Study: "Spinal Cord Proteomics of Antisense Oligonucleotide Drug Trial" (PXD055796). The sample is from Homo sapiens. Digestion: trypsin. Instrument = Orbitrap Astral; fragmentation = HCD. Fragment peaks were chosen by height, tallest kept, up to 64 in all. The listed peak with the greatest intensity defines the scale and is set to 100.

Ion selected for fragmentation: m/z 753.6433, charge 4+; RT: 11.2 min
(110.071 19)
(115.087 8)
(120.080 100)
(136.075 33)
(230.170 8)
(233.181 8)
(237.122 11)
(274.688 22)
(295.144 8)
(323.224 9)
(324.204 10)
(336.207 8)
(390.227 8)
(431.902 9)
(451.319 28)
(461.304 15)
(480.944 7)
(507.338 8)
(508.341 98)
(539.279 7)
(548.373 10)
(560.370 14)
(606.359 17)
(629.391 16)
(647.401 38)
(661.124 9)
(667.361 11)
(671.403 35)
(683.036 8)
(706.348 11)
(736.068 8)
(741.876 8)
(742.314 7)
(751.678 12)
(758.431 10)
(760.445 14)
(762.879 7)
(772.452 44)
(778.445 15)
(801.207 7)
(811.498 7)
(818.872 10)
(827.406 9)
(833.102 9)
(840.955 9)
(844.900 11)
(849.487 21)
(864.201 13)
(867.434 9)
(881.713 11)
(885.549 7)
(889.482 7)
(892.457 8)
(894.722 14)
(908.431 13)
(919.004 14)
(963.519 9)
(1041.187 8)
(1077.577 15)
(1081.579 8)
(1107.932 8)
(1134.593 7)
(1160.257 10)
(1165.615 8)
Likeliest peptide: (tmtpro)-GVVSMANNGPNTNGSQFFITYGK(tmtpro)
Match confidence: very strong
Elemental formula: C121[13C]14H209N31[15N]4O40S
Calculated mass: 3010.5468 Da
Cleavages seen: 13 of 22
Fragment matches: 451.319 [y(1)] | 508.341 [y(2)] | 671.403 [y(3)] | 336.207 [y(3)(2+)] | 772.452 [y(4)] | 885.549 [y(5)] | 461.304 [b(2)] | 560.370 [b(3)] | 647.401 [b(4)] | 778.445 [b(5)] | 849.487 [b(6)] | 963.519 [b(7)] | 1077.577 [b(8)] | 1134.593 [b(9)] | 629.391 [b(4)-18] | 760.445 [b(5)-18] | 295.144 [int(FF)] | 120.080 [imm(F)] | 136.075 [imm(Y)]